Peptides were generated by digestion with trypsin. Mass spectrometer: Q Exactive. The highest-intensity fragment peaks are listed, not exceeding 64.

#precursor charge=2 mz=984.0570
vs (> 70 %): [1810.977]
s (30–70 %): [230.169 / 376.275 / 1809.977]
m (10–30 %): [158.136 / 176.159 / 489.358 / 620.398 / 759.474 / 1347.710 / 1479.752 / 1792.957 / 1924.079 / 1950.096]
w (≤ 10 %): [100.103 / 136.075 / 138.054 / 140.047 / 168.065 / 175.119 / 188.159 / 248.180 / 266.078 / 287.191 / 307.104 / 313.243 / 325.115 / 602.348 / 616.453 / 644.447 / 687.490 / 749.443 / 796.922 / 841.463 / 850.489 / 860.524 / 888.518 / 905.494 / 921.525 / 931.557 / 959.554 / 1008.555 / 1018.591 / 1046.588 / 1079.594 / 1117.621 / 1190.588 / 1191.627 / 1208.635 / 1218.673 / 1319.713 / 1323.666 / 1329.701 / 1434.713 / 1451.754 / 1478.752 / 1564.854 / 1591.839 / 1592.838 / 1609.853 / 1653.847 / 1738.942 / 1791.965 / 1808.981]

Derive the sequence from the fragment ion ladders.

The precursor at m/z 984.0570, charge 2+, has a neutral mass of 1966.099 Da.

y series, reading in from the C-terminus, initial value water plus a proton (19.018):
y1 376.275: +357.257 = K(+229.16)
y2 489.358: +113.083 = L/I
y3 620.398: +131.040 = M
y4 749.443: +129.045 = E
y5 850.489: +101.046 = T
y6 921.525: +71.036 = A
y7 1008.555: +87.030 = S
y8 1079.594: +71.039 = A
y9 1208.635: +129.041 = E
y10 1323.666: +115.031 = D
What is left from the last y ion to MH+: 643.44 = possibly G + K(+229.16), after taking off the terminal +229.16 (order not shown)

b series, read from the N-terminus, starting from a proton (1.007):
b1 287.191: +286.184 = G with the terminal +229.16
b2 644.447: +357.256 = K(+229.16)
b3 759.474: +115.027 = D
b4 888.518: +129.044 = E
b5 959.554: +71.036 = A
b6 1046.588: +87.034 = S
b7 1117.621: +71.033 = A
b8 1218.673: +101.052 = T
b9 1347.710: +129.037 = E
b10 1478.752: +131.042 = M
b11 1591.839: +113.087 = L/I
Remainder from the last b ion to MH+ minus water: 357.26 = K(+229.16)

For the matched peptide, (tmt)-GK(tmt)DEASATEMLK(tmt), the calculated mass is 1966.101 Da. The masses do not tell L from I, so that choice is not read from the ladders.

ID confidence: firm, 99%
Marked peaks: 230.169 is tag ion; 287.191 is b(1); 376.275 is y(1); 489.358 is y(2); 616.453 is a(2); 620.398 is y(3); 644.447 is b(2); 749.443 is y(4); 759.474 is b(3); 850.489 is y(5); 860.524 is a(4); 888.518 is b(4); 921.525 is y(6); 931.557 is a(5); 959.554 is b(5); 1008.555 is y(7); 1018.591 is a(6); 1046.588 is b(6); 1079.594 is y(8); 1117.621 is b(7); 1208.635 is y(9); 1218.673 is b(8); 1319.713 is a(9); 1323.666 is y(10); 1329.701 is b(9)-H2O; 1347.710 is b(9); 1478.752 is b(10); 1479.752 is b(10) M+1; 1591.839 is b(11)